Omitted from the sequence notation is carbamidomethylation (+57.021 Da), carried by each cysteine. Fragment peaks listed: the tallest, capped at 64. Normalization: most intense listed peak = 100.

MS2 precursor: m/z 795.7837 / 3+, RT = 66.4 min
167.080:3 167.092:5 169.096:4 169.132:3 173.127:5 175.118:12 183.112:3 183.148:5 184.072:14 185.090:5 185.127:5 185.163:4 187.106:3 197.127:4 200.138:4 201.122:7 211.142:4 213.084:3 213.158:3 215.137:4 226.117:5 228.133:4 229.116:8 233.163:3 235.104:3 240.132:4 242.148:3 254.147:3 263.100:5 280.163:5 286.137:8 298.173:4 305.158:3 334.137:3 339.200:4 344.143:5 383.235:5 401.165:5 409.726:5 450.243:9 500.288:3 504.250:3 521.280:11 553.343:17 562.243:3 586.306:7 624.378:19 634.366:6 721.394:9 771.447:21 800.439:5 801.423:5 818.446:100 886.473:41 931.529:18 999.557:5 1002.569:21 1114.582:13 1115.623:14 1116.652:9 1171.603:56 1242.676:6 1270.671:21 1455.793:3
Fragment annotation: 818.446 is y8; 1171.603 is b11; 886.473 is b8; 771.447 is b7; 1270.671 is b12; 1002.569 is y10; 624.378 is b6; 931.529 is y9; 553.343 is b5; 1114.582 is b10; 175.118 is y1; 521.280 is y5; 450.243 is y4; 721.394 is y7; 229.116 is internal DL; 286.137 is internal LDG; 586.306 is b11++; 201.122 is internal SI; 634.366 is y6; 1242.676 is a12; 999.557 is b9; 401.165 is internal DLDG; 801.423 is y8-NH3; 173.127 is internal SI-CO; 185.127 is internal LA; 185.090 is internal PS; 409.726 is y8++; 183.148 is internal LP-CO; 344.143 is internal DLD; 263.100 is internal FD; 800.439 is y8-H2O; 383.235 is b3; 280.163 is internal LPS-H2O; 185.163 is internal VL-CO; 298.173 is internal LPS; 211.142 is internal LP; 242.148 is internal VAA; 213.158 is internal VL; 334.137 is internal AFD; 183.112 is internal SI-H2O; 235.104 is internal FD-CO; 167.080 is internal PS-H2O; 305.158 is y2-NH3; 504.250 is y5-NH3
Putative peptide: [+42.0106]-ALRVAAFDLDGVLALPSIAGAFR (prob. 0.99)
Theoretical neutral mass: 2384.3216 Da | Explained intensity: 84% | Residues the ladder does not order: A1-R3, V4-A5, G20-F22

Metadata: Cleavage enzyme: trypsin. Fragmentation | HCD.